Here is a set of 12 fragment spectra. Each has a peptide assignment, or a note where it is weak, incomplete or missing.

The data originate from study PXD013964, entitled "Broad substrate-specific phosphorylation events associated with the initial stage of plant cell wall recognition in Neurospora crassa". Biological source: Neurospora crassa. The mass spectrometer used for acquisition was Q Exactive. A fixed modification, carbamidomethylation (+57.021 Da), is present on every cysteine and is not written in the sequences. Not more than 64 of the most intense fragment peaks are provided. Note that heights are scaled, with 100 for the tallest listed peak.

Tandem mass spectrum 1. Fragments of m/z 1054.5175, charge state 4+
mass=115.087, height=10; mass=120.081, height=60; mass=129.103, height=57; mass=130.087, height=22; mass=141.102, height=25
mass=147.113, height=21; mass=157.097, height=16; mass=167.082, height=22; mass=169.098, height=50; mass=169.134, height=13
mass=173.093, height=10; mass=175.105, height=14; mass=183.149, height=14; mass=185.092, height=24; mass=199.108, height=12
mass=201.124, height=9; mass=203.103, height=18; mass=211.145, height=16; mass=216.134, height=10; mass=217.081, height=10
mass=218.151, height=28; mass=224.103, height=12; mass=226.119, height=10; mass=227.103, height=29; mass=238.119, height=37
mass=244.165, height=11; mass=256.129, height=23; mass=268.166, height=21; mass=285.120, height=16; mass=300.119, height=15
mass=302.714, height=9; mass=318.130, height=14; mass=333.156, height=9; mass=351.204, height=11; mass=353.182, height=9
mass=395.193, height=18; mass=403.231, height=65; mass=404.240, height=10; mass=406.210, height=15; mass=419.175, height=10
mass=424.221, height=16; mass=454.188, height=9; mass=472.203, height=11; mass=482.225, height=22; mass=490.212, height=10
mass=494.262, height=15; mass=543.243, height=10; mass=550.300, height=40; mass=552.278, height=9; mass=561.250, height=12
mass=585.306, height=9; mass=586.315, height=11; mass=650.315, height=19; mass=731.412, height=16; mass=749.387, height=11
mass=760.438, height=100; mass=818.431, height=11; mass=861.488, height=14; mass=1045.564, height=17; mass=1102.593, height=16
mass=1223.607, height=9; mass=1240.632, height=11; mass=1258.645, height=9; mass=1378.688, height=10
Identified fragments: no ion series assigned
Top hit: no confident match

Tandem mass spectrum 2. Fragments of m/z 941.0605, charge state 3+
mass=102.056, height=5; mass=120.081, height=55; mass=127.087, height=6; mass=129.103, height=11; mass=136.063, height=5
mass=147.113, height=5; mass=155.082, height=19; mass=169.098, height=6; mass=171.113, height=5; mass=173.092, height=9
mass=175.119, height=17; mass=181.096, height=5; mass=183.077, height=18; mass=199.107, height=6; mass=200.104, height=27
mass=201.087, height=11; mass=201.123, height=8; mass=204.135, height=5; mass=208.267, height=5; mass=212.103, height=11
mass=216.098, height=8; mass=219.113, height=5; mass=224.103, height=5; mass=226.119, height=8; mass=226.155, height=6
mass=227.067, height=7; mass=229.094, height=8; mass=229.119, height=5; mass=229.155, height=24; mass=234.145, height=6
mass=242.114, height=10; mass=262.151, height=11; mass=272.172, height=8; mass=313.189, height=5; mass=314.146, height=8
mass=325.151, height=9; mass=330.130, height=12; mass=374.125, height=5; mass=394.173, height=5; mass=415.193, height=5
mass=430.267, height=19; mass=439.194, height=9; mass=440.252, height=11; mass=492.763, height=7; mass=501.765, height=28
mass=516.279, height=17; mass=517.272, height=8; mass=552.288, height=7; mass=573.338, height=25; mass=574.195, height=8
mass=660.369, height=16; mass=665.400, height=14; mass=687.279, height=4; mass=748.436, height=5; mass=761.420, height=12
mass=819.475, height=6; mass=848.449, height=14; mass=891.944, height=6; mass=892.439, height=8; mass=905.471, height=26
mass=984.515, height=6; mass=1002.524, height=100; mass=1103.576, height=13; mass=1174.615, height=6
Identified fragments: no ion series assigned
Top hit: unknown

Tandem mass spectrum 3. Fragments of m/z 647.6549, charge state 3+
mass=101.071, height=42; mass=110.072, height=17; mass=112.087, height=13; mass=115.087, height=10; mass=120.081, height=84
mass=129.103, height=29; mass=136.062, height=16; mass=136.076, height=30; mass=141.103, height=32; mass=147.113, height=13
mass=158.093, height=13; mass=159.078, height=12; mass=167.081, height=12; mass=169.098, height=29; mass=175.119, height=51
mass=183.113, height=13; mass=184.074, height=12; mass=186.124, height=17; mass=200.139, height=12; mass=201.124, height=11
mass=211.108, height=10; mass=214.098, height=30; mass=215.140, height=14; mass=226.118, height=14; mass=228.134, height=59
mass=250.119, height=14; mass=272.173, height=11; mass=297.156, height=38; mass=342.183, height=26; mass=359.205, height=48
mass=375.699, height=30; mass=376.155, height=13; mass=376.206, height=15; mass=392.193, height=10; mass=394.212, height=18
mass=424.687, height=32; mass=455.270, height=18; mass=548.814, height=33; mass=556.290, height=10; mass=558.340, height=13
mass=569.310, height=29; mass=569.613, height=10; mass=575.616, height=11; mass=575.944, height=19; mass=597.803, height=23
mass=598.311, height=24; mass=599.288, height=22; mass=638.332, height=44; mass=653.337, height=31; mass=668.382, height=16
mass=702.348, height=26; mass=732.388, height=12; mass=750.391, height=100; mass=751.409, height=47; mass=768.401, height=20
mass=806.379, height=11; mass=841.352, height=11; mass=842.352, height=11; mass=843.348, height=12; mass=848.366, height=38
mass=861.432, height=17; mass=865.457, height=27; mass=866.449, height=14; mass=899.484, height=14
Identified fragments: no ion series assigned
Top hit: unassigned

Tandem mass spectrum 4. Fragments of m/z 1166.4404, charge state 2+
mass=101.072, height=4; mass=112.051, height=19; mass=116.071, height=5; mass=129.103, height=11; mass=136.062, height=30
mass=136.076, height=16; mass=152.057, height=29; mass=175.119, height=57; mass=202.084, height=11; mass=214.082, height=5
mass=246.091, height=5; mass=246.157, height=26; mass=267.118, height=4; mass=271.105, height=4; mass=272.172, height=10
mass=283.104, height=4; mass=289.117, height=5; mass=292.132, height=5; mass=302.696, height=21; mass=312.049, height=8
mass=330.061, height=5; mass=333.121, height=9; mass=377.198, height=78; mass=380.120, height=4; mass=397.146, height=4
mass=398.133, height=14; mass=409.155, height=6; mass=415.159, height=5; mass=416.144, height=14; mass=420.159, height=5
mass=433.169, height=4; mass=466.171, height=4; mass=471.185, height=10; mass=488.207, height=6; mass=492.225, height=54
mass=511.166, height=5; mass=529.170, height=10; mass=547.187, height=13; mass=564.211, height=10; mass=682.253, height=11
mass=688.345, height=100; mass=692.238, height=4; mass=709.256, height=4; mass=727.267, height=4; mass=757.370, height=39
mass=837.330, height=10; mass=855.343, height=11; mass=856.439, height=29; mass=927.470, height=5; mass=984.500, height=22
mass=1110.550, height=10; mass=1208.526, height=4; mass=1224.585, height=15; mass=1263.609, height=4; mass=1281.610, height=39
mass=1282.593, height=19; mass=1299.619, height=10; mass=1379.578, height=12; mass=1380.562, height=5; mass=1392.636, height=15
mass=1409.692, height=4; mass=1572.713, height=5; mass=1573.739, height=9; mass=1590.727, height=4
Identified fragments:
| m/z | ion |
|---|---|
| 175.119 | y1 +R |
| 246.157 | y2 +A |
| 377.198 | y3 +M |
| 492.225 | y4 +D |
| 688.345 | y6 +PV |
| 433.169 | b5 |
| 564.211 | b6 +M |
| 727.267 | b7 +Y |
| 757.370 | y7-H3PO4 |
| 856.439 | y8-H3PO4 |
| 927.470 | y9-H3PO4 |
| 984.500 | y10-H3PO4 |
| 1208.526 | y12-H3PO4 |
| 214.082 | b3-H2O |
| 415.159 | b5-H2O |
| 416.144 | b5-NH3 |
| 547.187 | b6-NH3 |
| 709.256 | b7-H2O |
| 837.330 | b8-H2O |
| 1379.578 | b16-H3PO4 |
| 202.084 | internal-SN |
| 246.091 | internal-NM |
| 271.105 | internal-SSN-H2O |
| 289.117 | internal-SSN |
| 292.132 | internal-YQ |
| 333.121 | internal-SNM |
| 409.155 | internal-NMY |
| 420.159 | internal-SSNM |
| 101.072 | imm(Q) |
| 136.076 | imm(Y) |
| 1380.562 | b16-H3PO4 isotope |
Top hit: GSSSNMYQGGGGS[Phospho]GAVS[Phospho]PVDMAR
How sure: 99%
Calculated mass: 2330.8698 Da; Share of listed intensity explained: 61%

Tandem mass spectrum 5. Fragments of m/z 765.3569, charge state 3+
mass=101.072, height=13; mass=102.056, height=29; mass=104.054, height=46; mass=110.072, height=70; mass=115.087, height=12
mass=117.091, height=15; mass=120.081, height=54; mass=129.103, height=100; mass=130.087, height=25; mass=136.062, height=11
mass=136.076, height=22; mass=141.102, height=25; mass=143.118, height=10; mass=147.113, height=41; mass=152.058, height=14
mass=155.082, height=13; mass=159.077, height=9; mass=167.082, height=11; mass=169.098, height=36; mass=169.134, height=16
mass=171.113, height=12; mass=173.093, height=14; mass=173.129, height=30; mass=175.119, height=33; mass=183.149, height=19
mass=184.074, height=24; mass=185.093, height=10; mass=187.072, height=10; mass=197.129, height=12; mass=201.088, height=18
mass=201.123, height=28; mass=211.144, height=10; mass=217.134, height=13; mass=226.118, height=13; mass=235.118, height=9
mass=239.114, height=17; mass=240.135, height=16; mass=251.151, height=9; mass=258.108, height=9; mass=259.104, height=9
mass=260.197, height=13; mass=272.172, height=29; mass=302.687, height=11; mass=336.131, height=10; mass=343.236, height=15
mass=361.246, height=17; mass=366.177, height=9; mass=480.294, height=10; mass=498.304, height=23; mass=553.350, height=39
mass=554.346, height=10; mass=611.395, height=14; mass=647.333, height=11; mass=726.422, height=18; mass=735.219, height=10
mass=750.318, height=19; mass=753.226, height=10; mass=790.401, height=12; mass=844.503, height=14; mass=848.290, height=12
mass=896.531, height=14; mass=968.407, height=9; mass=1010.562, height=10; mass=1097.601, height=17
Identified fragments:
| m/z | ion |
|---|---|
| 147.113 | y1 +K |
| 260.197 | y2 +L |
| 361.246 | y3 +T |
| 498.304 | y4 +H |
| 611.395 | y5 +I |
| 726.422 | y6 +D |
| 896.531 | y8 +GL |
| 1010.562 | y9 +N |
| 1097.601 | y10 +S |
| 753.226 | b6 |
| 129.103 | y1-H2O |
| 130.087 | y1-NH3 |
| 343.236 | y3-H2O |
| 480.294 | y4-H2O |
| 735.219 | b6-H2O |
| 848.290 | b7-H2O |
| 259.104 | internal-SNG |
| 366.177 | internal-DIH |
| 102.056 | imm(E) |
| 104.054 | imm(M) |
| 110.072 | imm(H) |
Top hit: MTS[Phospho]HESIMSLSNGLDIHTLK
How sure: 45%
Runners-up: MT[Phospho]SHESIMSLSNGLDIHTLK, probability 35%; MTSHES[Phospho]IMSLSNGLDIHTLK, probability 10%
The fragments leave the site open.

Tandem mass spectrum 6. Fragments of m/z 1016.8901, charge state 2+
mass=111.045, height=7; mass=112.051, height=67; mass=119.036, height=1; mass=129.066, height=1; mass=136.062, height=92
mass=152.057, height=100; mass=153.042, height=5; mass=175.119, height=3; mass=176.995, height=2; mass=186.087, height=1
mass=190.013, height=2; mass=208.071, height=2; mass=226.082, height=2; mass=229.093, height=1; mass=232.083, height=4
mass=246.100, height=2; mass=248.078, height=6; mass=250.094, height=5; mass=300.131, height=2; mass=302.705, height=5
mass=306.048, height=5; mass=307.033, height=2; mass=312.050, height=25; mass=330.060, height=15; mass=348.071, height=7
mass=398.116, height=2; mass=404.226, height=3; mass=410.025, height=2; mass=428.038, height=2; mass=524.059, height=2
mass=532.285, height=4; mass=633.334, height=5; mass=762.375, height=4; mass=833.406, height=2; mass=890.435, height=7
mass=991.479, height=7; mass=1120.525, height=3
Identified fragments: no ion series assigned
Top hit: none found

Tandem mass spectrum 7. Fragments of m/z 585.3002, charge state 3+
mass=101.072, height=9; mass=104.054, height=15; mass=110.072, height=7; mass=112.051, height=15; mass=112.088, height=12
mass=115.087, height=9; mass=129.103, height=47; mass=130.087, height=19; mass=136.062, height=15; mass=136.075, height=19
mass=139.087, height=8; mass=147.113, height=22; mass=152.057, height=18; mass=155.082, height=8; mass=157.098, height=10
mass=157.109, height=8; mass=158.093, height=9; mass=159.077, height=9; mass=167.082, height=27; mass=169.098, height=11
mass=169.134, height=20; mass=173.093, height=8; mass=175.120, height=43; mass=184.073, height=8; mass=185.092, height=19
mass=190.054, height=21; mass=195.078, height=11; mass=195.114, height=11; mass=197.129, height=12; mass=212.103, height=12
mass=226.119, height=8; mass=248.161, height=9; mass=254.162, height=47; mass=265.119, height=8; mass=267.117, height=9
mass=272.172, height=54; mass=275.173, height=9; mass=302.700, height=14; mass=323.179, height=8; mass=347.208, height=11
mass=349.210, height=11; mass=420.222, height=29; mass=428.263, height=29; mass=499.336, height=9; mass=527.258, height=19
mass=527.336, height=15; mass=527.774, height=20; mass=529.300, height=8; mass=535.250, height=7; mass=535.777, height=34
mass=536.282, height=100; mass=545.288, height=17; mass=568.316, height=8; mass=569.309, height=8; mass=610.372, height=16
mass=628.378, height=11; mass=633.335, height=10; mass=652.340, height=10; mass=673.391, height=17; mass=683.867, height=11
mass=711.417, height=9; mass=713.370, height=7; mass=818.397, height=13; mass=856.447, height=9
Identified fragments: no ion series assigned
Top hit: no reliable match

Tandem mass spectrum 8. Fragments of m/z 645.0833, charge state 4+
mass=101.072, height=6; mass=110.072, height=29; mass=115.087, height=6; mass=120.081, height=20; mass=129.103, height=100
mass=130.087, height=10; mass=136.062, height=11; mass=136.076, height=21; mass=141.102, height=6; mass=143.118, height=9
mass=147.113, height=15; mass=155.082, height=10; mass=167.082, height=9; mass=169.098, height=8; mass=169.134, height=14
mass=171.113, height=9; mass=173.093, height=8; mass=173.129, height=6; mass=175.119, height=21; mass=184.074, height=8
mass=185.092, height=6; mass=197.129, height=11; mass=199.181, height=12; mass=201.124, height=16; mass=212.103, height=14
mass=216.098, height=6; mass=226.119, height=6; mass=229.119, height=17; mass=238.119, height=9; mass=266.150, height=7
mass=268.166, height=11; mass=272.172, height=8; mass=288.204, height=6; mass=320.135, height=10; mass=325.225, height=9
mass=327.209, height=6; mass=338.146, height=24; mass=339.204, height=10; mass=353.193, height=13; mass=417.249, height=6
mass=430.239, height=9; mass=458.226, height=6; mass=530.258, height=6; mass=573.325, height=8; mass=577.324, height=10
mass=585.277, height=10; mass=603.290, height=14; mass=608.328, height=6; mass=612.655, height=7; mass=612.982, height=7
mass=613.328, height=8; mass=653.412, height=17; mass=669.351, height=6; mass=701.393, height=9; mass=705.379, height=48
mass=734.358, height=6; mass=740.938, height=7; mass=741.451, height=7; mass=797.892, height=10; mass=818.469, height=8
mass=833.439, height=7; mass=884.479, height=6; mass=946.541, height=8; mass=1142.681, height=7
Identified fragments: no ion series assigned
Top hit: unassigned

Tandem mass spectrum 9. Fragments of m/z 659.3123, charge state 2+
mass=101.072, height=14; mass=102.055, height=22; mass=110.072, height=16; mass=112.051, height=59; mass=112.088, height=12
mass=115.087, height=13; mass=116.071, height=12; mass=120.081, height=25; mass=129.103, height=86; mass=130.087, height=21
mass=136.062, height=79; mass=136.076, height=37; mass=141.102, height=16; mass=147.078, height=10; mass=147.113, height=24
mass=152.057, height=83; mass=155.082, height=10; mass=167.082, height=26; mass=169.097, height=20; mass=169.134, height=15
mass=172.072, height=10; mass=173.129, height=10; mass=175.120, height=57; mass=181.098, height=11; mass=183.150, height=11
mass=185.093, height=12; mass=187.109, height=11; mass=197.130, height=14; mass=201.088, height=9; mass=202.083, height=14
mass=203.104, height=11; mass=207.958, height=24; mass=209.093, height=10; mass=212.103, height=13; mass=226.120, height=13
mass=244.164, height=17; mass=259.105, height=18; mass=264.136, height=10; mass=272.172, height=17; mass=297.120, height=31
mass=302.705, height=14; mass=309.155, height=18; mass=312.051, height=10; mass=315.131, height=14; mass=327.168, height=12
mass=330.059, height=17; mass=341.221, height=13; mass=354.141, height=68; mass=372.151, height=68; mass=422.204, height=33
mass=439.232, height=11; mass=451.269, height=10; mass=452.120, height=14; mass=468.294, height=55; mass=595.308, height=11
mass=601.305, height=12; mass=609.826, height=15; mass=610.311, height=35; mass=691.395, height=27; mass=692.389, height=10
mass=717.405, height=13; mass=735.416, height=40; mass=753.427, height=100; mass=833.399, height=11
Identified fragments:
| m/z | ion |
|---|---|
| 175.120 | y1 +R |
| 833.399 | y5 |
| 735.416 | y5-H3PO4 |
| 327.168 | b5-H2O 2+ |
| 610.311 | precursor-H3PO4 2+ |
| 110.072 | imm(H) |
| 112.088 | imm(R-NH3) |
| 136.076 | imm(Y) |
Top hit: YAHLWKT[Phospho]YR
How sure: 80%
Runners-up: Y[Phospho]AHLWKTYR, probability 5%
The fragments leave the site open.

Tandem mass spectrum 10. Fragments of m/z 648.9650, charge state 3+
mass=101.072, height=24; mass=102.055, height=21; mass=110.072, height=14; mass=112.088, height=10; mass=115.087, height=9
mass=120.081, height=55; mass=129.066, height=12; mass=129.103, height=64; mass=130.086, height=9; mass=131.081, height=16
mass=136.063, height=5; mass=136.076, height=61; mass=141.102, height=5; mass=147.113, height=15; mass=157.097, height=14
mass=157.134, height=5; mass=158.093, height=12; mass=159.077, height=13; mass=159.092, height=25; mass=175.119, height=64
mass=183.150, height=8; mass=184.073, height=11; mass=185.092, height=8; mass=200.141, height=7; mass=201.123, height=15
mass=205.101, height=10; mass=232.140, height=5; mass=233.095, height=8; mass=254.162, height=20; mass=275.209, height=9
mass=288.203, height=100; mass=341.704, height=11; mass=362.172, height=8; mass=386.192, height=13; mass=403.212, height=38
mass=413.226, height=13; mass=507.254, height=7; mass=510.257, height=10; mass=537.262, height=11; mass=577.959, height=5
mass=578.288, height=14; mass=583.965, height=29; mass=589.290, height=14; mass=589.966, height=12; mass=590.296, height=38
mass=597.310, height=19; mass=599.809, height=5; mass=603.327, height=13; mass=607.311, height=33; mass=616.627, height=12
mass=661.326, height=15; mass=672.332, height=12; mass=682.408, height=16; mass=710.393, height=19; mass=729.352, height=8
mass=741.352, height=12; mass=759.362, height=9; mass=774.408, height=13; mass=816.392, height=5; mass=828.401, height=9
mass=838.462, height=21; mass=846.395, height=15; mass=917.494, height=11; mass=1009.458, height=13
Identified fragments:
| m/z | ion |
|---|---|
| 175.119 | y1 +R |
| 403.212 | y3 +PM |
| 589.290 | y4 +W |
| 129.066 | b2 +AG |
| 413.226 | b4 +QR |
| 597.310 | b6 +PS |
| 710.393 | b7 +L |
| 838.462 | b8 +Q |
| 158.093 | y1-NH3 |
| 386.192 | y3-NH3 |
| 672.332 | y5-H3PO4 |
| 759.362 | y6-H3PO4 |
| 846.395 | y7-H3PO4 |
| 1009.458 | y8-H3PO4 |
| 101.072 | a2 |
| 682.408 | a7 |
| 112.088 | imm(R-NH3) |
| 136.076 | imm(Y) |
| 159.092 | imm(W) |
Top hit: AGQRPSLQYSST[Phospho]WPMR
How sure: 65%
Runners-up: AGQRPSLQYSS[Phospho]TWPMR, probability 25%; AGQRPSLQYS[Phospho]STWPMR, probability 5%
The fragments leave the site open.

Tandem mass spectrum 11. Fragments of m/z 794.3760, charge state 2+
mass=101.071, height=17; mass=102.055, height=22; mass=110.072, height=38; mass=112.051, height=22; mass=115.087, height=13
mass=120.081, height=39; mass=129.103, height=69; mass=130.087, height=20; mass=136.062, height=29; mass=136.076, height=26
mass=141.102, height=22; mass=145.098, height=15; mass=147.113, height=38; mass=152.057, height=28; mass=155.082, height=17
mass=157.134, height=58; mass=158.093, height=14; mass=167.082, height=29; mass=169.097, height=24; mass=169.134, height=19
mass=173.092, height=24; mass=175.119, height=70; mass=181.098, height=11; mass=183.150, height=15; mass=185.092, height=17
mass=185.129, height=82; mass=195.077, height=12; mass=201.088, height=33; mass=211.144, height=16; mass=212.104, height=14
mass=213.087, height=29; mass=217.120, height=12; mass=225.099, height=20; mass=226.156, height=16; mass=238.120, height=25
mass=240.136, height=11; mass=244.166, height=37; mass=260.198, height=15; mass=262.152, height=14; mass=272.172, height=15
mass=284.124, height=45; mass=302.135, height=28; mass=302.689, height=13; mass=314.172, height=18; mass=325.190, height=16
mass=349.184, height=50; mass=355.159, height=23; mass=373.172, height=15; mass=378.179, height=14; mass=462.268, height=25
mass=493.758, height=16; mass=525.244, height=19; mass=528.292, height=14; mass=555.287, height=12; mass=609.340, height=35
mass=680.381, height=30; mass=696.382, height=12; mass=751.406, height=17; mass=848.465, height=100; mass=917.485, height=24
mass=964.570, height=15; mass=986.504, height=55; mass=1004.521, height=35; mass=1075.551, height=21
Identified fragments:
| m/z | ion |
|---|---|
| 175.119 | y1 +R |
| 262.152 | y2 +S |
| 349.184 | y3 +S |
| 462.268 | y4 +I |
| 609.340 | y5 +F |
| 680.381 | y6 +A |
| 751.406 | y7 +A |
| 848.465 | y8 +P |
| 185.129 | b2 +IA |
| 314.172 | b3 +E |
| 158.093 | y1-NH3 |
| 917.485 | y9-H3PO4 |
| 1004.521 | y10-H3PO4 |
| 1075.551 | y11-H3PO4 |
| 157.134 | a2 |
| 240.136 | internal-PAA |
| 284.124 | internal-AET-H2O |
| 302.135 | internal-AET |
| 373.172 | internal-AETA |
| 102.055 | imm(E) |
| 120.081 | imm(F) |
Top hit: IAETASS[Phospho]PAAFISSR
How sure: 90%
Runners-up: IAETAS[Phospho]SPAAFISSR, probability 10%
The fragments leave the site open.
Calculated mass: 1586.7342 Da; Share of listed intensity explained: 44%

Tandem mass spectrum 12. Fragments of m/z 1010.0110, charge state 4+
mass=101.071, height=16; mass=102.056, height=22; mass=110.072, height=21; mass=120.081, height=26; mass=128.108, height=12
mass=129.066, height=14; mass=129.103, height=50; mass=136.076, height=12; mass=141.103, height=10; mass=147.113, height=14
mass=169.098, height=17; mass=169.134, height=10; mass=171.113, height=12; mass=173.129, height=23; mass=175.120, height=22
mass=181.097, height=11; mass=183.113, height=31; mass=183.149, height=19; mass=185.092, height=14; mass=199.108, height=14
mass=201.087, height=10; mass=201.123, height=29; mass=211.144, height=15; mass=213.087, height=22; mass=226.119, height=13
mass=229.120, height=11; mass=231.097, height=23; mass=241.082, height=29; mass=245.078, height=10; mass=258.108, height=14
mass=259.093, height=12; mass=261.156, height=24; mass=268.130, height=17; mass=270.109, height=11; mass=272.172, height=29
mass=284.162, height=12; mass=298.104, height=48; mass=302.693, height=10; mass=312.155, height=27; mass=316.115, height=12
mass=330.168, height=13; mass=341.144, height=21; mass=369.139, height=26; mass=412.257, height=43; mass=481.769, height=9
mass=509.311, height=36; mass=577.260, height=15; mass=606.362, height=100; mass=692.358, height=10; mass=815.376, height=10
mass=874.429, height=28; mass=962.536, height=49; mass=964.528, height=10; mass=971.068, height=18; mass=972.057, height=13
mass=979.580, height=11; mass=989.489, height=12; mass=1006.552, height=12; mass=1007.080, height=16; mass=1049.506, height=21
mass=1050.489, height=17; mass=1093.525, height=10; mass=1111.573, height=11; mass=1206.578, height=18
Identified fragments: no ion series assigned
Top hit: no confident match